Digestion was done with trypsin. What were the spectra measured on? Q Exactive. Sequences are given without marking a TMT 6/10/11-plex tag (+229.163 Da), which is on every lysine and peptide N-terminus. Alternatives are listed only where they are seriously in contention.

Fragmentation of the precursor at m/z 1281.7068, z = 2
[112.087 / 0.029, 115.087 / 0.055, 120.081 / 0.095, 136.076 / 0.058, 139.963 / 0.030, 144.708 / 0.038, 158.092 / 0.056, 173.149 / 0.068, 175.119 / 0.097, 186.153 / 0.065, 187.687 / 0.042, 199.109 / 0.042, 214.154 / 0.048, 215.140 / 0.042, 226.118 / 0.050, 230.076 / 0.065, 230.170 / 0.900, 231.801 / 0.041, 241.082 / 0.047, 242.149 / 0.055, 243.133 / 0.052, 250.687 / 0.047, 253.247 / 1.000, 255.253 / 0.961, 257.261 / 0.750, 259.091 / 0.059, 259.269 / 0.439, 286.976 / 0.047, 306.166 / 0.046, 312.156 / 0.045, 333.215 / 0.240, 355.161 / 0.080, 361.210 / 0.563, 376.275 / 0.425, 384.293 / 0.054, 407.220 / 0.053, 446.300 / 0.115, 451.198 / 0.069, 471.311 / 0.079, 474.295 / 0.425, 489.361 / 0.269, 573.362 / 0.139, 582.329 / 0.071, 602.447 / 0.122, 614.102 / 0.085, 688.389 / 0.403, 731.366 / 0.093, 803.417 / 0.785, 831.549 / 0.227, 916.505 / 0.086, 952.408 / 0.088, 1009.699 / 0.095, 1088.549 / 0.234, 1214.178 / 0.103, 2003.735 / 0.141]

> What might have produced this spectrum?
MLVDDIGDVTITNDGATILK
How sure: 99%

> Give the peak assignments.
376.275 [y1]; 489.361 [y2]; 602.447 [y3]; 831.549 [y6]; 361.210 [b1]; 474.295 [b2]; 573.362 [b3]; 688.389 [b4]; 803.417 [b5]; 916.505 [b6]; 1088.549 [b8]; 333.215 [a1]; 446.300 [a2]; 230.170 [cleaved tag]